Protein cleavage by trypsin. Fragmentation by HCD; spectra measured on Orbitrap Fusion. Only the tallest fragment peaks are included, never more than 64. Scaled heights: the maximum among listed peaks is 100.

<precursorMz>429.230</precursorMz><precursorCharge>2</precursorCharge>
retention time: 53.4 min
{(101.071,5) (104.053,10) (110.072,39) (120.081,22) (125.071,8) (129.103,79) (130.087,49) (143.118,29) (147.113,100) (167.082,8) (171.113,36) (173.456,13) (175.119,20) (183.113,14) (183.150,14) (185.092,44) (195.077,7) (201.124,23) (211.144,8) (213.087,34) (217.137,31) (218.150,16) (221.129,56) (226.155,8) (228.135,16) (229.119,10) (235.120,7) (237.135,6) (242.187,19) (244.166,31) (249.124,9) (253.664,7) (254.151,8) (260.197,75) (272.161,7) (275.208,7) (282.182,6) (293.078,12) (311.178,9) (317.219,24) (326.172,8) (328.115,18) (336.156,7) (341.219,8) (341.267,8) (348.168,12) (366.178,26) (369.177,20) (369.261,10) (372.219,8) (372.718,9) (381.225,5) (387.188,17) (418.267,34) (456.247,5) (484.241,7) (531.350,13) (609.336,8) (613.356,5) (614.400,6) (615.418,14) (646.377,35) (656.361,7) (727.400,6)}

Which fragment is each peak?
y1+ = 147.113, y2+ = 244.166, y3+ = 381.225, y5+ = 609.336, b2+ = 249.124, y1-H2O+ = 129.103, y1-NH3+ = 130.087, y2-H2O+ = 226.155, a2+ = 221.129, int EVH-H2O = 348.168, int EVH = 366.178, immonium H = 110.072, immonium F = 120.081

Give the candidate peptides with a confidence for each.
* TFEVHPK (fairly high)

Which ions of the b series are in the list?
b2.